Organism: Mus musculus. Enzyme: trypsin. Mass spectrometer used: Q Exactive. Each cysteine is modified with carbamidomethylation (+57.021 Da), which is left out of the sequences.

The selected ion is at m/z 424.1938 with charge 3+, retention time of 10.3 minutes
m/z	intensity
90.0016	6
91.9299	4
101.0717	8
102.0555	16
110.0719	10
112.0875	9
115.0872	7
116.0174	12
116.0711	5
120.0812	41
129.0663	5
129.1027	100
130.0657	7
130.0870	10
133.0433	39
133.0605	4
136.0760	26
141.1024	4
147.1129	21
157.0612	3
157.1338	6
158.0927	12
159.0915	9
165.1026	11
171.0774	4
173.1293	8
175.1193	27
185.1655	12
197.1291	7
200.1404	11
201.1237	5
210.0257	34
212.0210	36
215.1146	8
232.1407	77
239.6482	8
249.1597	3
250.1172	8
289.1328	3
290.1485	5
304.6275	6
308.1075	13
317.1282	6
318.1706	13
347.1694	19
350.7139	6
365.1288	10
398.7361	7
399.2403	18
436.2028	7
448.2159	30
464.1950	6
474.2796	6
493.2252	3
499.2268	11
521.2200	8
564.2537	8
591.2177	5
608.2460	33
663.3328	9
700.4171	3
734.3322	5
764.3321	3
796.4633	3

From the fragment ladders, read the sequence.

Precursor m/z 424.1938, charge 3+, neutral mass 1269.560 Da.

y ladder, read from the C-terminal end, beginning with water plus a proton (19.018):
y1 175.1193: +156.1015 = R
y2 232.1407: +57.0214 = G
y3 347.1694: +115.0287 = D
y4 448.2159: +101.0465 = T
y5 608.2460: +160.0301 = C(+57.02)
y ion 764.3321: +156.0861 = possibly R, or G + V (order not shown)
Mass difference, last y ion to MH+: 506.23 = a gap that this step does not resolve

For the b series, read from the N-terminus and start from a proton (1.007):
b2 200.1404: +199.1331 = possibly A + K (order not shown)
b ion 564.2537: +364.1133 = a gap that this step does not resolve
b ion 663.3328: +99.0791 = V

From b 200.1404, y 764.3321 and the neutral mass: 307.10 = possibly C(+57.02) + F (order not shown)
From b 564.2537, y 764.3321 and the neutral mass: 57.01 = G

Combined: <199.1331><307.10>GVCTDGR. These steps give only the mass of each gap.

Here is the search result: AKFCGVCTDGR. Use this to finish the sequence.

AK accounts for the 199.1331 gap (calc. 199.132).
FC[+57.0215] accounts for the 307.10 gap (calc. 307.099).
The whole peptide comes to 1269.559 Da, against 1269.560 measured.

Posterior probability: 0.99
Interpreted peaks:
| m/z | ion |
|---|---|
| 112.0875 | imm(R-NH3) |
| 120.0812 | imm(F) |
| 133.0433 | imm(C(cam)) |
| 158.0927 | y1-NH3 |
| 165.1026 | b3-H2O++ |
| 175.1193 | y1 |
| 200.1404 | b2 |
| 215.1146 | y2-NH3 |
| 232.1407 | y2 |
| 304.6275 | y5++ |
| 317.1282 | CGV internal |
| 347.1694 | y3 |
| 365.1288 | FCG internal |
| 436.2028 | KFC internal |
| 448.2159 | y4 |
| 464.1950 | FCGV internal |
| 493.2252 | KFCG internal |
| 564.2537 | b5 |
| 591.2177 | y5-NH3 |
| 608.2460 | y5 |
| 663.3328 | b6 |
| 764.3321 | y7 |